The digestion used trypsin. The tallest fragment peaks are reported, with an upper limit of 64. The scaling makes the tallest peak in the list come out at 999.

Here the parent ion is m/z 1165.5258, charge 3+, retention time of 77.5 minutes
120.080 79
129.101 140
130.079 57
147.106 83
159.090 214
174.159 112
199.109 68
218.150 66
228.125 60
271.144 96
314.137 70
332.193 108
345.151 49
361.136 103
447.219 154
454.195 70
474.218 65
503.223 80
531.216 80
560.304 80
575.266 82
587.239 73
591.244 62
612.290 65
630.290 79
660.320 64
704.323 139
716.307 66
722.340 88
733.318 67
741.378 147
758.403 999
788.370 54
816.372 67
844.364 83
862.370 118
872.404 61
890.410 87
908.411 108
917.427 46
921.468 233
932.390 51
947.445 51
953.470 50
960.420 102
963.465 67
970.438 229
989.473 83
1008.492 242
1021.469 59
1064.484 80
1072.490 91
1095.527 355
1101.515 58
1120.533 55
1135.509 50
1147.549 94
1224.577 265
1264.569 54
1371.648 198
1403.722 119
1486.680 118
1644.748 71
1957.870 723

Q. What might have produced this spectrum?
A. GSTDITFWVGETGWPTDGTN[Deamidated]FESSYPTLDNAK (confidence 0.98)

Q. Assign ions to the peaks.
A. {"758.403": "y7+", "1957.870": "y18+", "1095.527": "y10+", "1224.577": "y11+", "1008.492": "y9+", "921.468": "y8+", "970.438": "y18-H2O++", "159.090": "imm. W", "1371.648": "y12+", "447.219": "y4+", "741.378": "y7-NH3+", "129.101": "y1-H2O+", "704.323": "b7-H2O+", "1486.680": "y13+", "332.193": "y3+", "908.411": "b8+", "361.136": "b4+", "1072.490": "y19++", "722.340": "b7+", "890.410": "b8-H2O+", "989.473": "b9-H2O+", "575.266": "b6+", "560.304": "y5+", "120.080": "imm. F", "1644.748": "y15+", "314.137": "int PTD", "199.109": "int PT", "218.150": "y2+", "474.218": "b5+"}

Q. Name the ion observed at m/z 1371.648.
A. m/z 1371.648, ion y12+, the last 12 residues (FESSYPTLDNAK), charge 1+.